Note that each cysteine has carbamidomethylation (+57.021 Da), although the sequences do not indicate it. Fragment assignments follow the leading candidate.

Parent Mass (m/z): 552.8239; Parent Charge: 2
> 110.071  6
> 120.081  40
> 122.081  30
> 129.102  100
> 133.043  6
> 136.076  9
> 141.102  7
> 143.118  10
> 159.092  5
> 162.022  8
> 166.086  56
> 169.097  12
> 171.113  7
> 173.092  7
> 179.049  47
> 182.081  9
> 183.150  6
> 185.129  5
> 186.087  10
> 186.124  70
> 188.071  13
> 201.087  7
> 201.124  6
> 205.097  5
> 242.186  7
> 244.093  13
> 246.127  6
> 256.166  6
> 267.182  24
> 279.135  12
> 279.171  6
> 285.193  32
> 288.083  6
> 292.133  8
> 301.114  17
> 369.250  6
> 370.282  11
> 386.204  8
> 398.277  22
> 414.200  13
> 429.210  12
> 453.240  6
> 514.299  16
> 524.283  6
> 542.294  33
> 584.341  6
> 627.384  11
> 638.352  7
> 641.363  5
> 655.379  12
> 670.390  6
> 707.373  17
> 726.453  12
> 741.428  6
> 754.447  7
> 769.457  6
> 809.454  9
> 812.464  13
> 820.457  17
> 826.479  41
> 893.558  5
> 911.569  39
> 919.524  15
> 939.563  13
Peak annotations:
m/z 166.086: y1
m/z 279.171: y2
m/z 707.373: y6
m/z 820.457: y7
m/z 919.524: y8
m/z 186.124: b2
m/z 285.193: b3
m/z 398.277: b4
m/z 769.457: b7
m/z 826.479: b8
m/z 939.563: b9
m/z 169.097: b2-17
m/z 267.182: b3-18
m/z 809.454: b8-17
m/z 370.282: a4
m/z 911.569: a9
m/z 301.114: int. NEG
m/z 414.200: int. NEGI
m/z 429.210: int. KNEG
m/z 120.081: imm. F
Best candidate: GKVIKNEGIF
Assignment confidence: near certain, 99%
Other candidates: none close
Mods: none
Formula: C51H85N13O14
Error: -0.6 ppm
Backbone bonds with an ion: 6 of 9
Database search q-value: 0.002
Protein's organism: Caenorhabditis elegans
Observed mass: 1103.633 Da
Order not fixed by the main ion series: G1-K2, K5-E7

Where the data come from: This one is from Caenorhabditis elegans. Proteolysis was carried out with chymotrypsin.